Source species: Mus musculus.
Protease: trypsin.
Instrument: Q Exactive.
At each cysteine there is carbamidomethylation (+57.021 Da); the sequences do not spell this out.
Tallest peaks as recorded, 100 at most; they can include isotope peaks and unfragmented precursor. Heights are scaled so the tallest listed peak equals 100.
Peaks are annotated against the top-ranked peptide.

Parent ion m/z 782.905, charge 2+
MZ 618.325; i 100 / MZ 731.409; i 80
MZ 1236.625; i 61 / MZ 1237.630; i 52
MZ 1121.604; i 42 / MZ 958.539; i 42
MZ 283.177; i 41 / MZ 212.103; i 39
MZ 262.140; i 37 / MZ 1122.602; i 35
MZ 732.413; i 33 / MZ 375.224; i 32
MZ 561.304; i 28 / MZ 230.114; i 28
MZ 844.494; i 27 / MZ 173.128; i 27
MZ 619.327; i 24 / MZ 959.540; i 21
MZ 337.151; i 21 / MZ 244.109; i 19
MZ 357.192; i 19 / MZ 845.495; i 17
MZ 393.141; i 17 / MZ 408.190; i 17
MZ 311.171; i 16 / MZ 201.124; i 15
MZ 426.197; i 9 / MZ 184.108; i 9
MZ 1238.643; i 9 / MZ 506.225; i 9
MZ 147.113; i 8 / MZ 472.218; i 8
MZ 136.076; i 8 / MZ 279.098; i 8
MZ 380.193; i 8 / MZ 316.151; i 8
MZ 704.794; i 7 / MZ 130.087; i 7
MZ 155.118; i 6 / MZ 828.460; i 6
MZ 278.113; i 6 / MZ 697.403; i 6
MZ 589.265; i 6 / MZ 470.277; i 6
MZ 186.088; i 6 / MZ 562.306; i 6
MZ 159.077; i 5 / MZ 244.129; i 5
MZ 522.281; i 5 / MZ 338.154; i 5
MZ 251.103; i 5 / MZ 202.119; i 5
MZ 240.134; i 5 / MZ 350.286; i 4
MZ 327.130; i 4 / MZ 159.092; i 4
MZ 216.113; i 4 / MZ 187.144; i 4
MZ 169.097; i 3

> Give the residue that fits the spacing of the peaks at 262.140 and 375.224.
Subtraction gives 113.084, which matches the residue mass of leucine or isoleucine (L/I) (113.084).

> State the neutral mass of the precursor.
Computed: 1563.795 Da. Method: (m/z − 1.00728) × 2.

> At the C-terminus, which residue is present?
That is lysine (K).

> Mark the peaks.
147.11 -> y1, 262.14 -> y2, 375.22 -> y3, 561.30 -> y4, 618.33 -> y5, 731.41 -> y6, 844.49 -> y7, 958.54 -> y8, 1121.60 -> y9, 1236.63 -> y10, 230.11 -> b3, 130.09 -> y1-NH3, 244.13 -> y2-H2O, 212.10 -> b3-H2O, 311.17 -> b4-H2O, 426.20 -> b5-H2O, 589.27 -> b6-H2O, 202.12 -> a3, 159.08 -> int. GT, 173.13 -> int. TV-CO, 201.12 -> int. TV, 216.11 -> int. GW-CO, 244.11 -> int. GW, 251.10 -> int. DY-CO, 278.11 -> int. YN, 279.10 -> int. DY, 316.15 -> int. TVD, 357.19 -> int. IGW, 393.14 -> int. DYN, 470.28 -> int. IIGW, 472.22 -> int. GWLD, 506.23 -> int. DYNI, 136.08 -> Y immonium, 159.09 -> W immonium, 562.31 -> y4 iso1, 619.33 -> y5 iso1, 732.41 -> y6 iso1, 845.50 -> y7 iso1, 959.54 -> y8 iso1, 1122.60 -> y9 iso1, 1237.63 -> y10 iso1, 1238.64 -> y10 iso2

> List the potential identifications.
AGTVDYNIIGWLDK (near certain, 99%)